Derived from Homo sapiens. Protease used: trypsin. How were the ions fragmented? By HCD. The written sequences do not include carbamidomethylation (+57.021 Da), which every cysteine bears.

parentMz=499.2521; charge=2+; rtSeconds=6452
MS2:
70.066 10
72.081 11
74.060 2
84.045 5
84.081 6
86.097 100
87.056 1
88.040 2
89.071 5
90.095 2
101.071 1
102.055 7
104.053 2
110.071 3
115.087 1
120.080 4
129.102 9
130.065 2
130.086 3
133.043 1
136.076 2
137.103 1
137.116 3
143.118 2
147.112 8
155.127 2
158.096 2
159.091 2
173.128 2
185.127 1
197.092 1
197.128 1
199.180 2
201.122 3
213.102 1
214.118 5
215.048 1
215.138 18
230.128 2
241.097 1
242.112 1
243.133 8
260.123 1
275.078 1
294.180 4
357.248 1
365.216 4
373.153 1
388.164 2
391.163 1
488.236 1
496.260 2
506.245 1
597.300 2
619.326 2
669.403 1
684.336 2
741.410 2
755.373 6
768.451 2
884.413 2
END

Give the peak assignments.
  74.060 imm T
  84.081 imm K-NH3
  86.097 imm L/I
  104.053 imm M
  120.080 imm F
  129.102 y(1)-H2O+
  130.086 y(1)-NH3+
  147.112 y(1)+
  215.138 a(2)+
  242.112 int AST-H2O
  243.133 b(2)+
  260.123 int AST
  294.180 y(2)+
  365.216 y(3)+
  391.163 int ASTM
  496.260 y(4)+
  597.300 y(5)+
  684.336 y(6)+
  755.373 y(7)+
  884.413 y(8)+

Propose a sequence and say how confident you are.
IQ(deam)ASTMAFK
P(correct): 90%
Other candidates: -